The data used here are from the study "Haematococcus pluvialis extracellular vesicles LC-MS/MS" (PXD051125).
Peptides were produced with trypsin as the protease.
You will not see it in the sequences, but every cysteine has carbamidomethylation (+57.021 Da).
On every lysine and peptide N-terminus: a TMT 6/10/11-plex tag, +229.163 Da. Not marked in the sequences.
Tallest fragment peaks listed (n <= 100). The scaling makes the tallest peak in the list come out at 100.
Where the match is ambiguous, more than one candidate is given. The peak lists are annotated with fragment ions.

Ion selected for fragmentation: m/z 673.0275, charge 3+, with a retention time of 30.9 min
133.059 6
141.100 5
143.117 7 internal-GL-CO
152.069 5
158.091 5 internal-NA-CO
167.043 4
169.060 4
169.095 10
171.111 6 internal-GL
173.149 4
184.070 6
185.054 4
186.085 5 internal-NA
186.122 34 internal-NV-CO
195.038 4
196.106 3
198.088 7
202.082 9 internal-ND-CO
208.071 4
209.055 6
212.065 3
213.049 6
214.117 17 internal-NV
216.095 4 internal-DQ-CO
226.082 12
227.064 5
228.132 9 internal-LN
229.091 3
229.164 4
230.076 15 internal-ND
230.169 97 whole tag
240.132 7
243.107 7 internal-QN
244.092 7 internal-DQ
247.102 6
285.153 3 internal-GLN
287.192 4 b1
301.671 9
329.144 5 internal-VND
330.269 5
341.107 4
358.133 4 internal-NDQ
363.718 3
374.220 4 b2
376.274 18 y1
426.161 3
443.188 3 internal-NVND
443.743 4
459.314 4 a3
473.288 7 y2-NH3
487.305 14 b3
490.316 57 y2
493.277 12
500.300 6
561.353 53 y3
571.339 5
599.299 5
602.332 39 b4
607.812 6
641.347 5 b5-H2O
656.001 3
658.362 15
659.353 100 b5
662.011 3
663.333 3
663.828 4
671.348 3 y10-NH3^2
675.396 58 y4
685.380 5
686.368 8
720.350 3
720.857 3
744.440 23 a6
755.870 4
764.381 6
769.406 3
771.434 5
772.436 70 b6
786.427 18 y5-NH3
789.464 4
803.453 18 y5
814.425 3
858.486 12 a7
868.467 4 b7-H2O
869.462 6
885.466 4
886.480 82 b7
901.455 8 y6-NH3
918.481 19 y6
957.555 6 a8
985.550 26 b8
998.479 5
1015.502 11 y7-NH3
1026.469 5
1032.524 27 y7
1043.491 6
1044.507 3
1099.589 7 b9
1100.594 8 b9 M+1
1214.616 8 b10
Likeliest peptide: GSLDGLNVNDQNANK, probability 99%
Calculated monoisotopic mass: 2016.0642 Da
Precursor mass error: -1.7 ppm
Intensity explained: 77%
Cleavages seen: 14 of 14
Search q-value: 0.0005
Precursor neutral mass: 2016.061 Da
Order not shown by the fragments: none